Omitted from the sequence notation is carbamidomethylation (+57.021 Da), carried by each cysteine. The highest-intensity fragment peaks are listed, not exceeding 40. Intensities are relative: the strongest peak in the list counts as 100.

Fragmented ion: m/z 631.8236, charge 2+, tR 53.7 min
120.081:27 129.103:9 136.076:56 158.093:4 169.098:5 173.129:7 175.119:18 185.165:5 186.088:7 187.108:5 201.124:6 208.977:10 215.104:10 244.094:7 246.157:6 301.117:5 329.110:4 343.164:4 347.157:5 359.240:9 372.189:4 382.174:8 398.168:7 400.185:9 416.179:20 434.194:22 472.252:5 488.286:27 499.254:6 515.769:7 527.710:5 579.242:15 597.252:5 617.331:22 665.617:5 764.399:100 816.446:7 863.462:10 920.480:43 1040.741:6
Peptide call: VDQGVFEELAR
Conf.: secure
Modifications: none; Chemical formula: C55H87N15O19; Theoretical neutral mass: 1261.6303 Da; Precursor error: +1.9 ppm; Bonds covered: 9 of 10; Protein match: TBC1 domain family member 9 (TBC1D9, Q6ZT07); Order taken from the database: V1-D2
Annotated peaks: 120.081 = F immonium, 158.093 = y(1)-NH3+, 175.119 = y(1)+, 186.088 = internal QG, 187.108 = a(2)+, 215.104 = b(2)+, 244.094 = internal DQ, 246.157 = y(2)+, 301.117 = internal DQG, 343.164 = b(3)+, 359.240 = y(3)+, 372.189 = a(4)+, 382.174 = b(4)-H2O+, 400.185 = b(4)+, 488.286 = y(4)+, 499.254 = b(5)+, 515.769 = y(9)-H2O++, 617.331 = y(5)+, 764.399 = y(6)+, 863.462 = y(7)+, 920.480 = y(8)+

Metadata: Species sampled: Homo sapiens. Peptide fragmentation: HCD.